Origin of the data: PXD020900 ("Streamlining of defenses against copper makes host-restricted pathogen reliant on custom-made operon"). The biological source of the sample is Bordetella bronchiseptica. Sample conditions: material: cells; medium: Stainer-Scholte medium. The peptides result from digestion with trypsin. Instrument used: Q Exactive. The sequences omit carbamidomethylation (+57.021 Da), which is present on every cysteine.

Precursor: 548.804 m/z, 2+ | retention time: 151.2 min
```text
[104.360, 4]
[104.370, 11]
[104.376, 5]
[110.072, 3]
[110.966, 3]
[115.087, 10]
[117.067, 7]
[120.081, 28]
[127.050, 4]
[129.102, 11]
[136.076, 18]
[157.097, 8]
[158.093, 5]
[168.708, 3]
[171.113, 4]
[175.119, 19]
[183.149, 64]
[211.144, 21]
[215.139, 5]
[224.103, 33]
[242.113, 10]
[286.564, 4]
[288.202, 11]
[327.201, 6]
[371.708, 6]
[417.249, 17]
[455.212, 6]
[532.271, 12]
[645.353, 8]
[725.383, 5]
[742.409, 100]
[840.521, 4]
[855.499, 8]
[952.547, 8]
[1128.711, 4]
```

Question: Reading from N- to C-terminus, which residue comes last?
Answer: Arginine, R.

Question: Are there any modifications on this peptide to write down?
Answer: The answer is no.

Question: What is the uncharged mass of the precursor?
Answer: M = (m/z − 1.00728) × 2 = 1095.593 Da.

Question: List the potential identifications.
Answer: {"GSPLPLDELR": "almost certain"}

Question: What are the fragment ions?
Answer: 117.07 -> a2; 127.05 -> b2-H2O; 158.09 -> y1-NH3; 175.12 -> y1; 183.15 -> internal PL-CO; 211.14 -> internal PL; 224.10 -> b3-H2O; 242.11 -> b3; 288.20 -> y2; 371.71 -> y6^2; 417.25 -> y3; 455.21 -> internal PLDE; 532.27 -> y4; 645.35 -> y5; 725.38 -> y6-NH3; 742.41 -> y6; 855.50 -> y7; 952.55 -> y8